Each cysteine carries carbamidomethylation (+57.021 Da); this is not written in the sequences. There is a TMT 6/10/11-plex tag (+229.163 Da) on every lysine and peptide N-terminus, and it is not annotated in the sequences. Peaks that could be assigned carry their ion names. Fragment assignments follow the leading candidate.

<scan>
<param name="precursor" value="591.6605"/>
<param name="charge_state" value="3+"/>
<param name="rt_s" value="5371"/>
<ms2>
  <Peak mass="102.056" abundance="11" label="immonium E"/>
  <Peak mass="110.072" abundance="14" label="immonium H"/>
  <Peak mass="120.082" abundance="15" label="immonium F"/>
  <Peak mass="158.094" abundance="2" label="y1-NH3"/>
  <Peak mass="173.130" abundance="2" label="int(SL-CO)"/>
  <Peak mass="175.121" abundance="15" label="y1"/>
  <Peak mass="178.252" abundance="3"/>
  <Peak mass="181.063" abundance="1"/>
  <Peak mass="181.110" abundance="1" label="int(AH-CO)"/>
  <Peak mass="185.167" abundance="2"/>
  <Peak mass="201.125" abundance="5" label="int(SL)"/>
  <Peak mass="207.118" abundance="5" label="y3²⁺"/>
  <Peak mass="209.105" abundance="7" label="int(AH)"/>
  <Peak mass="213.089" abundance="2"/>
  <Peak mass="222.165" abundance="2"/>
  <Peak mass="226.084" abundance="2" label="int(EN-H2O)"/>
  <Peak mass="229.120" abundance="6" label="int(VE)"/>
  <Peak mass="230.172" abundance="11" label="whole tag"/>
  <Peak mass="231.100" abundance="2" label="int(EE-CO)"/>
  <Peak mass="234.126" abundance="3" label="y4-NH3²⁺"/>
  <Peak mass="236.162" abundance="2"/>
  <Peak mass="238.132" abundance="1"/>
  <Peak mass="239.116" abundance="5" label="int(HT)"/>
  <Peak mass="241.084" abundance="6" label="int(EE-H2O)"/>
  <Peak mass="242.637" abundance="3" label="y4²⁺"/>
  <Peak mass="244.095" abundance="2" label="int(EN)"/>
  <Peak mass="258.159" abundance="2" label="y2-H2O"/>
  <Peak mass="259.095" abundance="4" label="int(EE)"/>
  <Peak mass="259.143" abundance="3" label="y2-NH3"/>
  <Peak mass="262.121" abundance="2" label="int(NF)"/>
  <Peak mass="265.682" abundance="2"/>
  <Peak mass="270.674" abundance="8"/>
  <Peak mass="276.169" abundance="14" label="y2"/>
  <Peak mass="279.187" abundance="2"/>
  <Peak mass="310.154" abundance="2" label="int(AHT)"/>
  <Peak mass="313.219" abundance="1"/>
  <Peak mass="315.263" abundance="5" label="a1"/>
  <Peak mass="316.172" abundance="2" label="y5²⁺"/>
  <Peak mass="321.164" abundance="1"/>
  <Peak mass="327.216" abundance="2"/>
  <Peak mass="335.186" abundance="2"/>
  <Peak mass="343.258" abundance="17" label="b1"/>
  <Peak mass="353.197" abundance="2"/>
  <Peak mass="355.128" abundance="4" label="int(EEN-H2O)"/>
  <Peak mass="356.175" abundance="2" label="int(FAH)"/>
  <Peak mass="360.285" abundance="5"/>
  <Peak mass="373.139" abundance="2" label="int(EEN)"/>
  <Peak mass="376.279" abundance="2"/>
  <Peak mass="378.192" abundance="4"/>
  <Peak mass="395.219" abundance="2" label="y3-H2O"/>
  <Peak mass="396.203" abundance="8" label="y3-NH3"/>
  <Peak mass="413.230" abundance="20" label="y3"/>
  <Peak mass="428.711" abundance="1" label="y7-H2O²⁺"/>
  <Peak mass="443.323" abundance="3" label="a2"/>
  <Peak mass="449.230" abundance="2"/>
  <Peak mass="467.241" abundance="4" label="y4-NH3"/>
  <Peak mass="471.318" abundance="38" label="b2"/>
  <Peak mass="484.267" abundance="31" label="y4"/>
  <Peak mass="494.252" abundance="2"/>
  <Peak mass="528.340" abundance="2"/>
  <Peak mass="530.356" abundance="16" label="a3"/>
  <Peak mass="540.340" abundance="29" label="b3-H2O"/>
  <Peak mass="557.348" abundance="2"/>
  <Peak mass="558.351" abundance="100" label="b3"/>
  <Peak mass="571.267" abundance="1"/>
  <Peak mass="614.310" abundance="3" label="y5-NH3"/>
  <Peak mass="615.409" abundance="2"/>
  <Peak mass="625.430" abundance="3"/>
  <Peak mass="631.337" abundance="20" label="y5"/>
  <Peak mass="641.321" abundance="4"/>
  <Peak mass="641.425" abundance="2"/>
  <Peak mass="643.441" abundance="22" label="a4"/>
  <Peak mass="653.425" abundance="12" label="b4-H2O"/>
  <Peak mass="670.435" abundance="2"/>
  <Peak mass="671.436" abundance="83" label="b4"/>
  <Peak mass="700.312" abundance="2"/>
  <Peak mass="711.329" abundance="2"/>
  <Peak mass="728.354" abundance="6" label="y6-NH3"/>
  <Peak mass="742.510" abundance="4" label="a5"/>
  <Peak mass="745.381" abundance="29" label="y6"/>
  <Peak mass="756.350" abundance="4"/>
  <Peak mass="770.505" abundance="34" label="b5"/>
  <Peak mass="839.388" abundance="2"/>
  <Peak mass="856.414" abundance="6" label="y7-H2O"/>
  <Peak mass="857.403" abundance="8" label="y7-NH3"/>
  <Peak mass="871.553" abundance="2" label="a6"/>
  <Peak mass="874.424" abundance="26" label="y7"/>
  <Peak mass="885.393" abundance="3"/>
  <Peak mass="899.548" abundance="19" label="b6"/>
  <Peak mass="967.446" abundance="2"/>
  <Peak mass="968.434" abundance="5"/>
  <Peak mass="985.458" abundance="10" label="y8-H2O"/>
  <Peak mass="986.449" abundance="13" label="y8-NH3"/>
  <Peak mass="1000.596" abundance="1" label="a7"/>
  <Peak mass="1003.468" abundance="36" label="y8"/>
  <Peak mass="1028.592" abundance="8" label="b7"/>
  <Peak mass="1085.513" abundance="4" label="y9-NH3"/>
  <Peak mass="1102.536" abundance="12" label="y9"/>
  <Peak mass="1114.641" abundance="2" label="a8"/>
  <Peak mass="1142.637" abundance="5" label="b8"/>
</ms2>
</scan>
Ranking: {"LQSLVEENFAHTR": 0.99}
Modifications: only the fixed ones
Molecular formula: C75[13C]4H126N21[15N]O24
Calculated mass: 1771.9420 Da
Error: +10.0 ppm
Protein match: Uncharacterized protein (Dhaf_3035, B8FZZ7)
Protein positions: 624-636
Protein's organism: Desulfitobacterium hafniense
Order not shown by the fragments: none

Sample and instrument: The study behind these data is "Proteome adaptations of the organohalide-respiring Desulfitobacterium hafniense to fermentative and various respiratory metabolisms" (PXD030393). Material from Desulfitobacterium hafniense DCB-2 was analysed. The sample: strain: DCB-2; material: cells; extract: OFF-Gel peptide fraction; fraction: 05. The peptides result from digestion with trypsin. The mass spectrometer used was Orbitrap Fusion Lumos, with HCD as the fragmentation method.